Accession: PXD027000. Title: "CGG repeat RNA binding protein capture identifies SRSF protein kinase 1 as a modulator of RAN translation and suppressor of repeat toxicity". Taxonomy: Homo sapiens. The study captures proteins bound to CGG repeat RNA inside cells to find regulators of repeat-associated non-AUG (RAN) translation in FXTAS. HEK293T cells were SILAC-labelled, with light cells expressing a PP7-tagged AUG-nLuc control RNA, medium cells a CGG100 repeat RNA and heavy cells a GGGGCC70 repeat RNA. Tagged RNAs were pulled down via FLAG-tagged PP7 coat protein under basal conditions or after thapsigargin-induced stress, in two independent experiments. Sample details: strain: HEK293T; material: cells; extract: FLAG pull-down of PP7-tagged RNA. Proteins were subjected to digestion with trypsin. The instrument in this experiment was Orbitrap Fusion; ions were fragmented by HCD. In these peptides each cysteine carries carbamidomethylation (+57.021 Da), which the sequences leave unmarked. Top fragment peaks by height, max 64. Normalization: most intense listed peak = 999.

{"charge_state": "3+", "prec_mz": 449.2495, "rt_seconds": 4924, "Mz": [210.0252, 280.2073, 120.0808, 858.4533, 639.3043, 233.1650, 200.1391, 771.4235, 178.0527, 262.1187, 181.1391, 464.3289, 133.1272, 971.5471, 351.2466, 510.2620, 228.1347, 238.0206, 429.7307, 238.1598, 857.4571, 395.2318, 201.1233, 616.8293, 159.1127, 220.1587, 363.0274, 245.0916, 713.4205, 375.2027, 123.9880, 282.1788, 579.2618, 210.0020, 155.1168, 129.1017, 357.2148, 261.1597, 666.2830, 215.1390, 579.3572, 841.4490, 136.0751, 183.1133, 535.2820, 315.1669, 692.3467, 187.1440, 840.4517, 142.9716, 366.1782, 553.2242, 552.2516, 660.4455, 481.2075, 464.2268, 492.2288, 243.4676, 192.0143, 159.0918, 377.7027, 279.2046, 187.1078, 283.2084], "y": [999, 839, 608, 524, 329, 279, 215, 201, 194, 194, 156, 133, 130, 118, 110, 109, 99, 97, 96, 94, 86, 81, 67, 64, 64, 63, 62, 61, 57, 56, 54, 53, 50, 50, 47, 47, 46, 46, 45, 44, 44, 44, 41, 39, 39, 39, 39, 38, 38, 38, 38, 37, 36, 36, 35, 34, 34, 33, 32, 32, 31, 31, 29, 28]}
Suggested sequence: LFNLSK[Label:2H(4)]EDDVR[Label:13C(6)] (confident, 99%)
Molecular formula: C52[13C]6H90[2H]4N16O20 | Calculated monoisotopic mass: 1344.7283 Da | Precursor error: -1.2 ppm | Explained intensity: 57% | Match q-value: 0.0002 | Organism: Homo sapiens | Stretches of unproven order: none
Peak labels: 181.1391 is y1, 280.2073 is y2, 395.2318 is y3, 510.2620 is y4, 639.3043 is y5, 771.4235 is y6, 858.4533 is y7, 429.7307 is y7²⁺, 971.5471 is y8, 616.8293 is y10²⁺, 261.1597 is b2, 375.2027 is b3, 377.7027 is y6-NH3²⁺, 840.4517 is y7-H2O, 233.1650 is a2, 183.1133 is int. LS-H2O, 200.1391 is int. NL-CO, 201.1233 is int. LS, 220.1587 is int. SK[Label:2H(4)], 228.1347 is int. NL, 262.1187 is int. FN, 315.1669 is int. NLS, 464.2268 is int. SK[Label:2H(4)]ED, 120.0808 is immonium F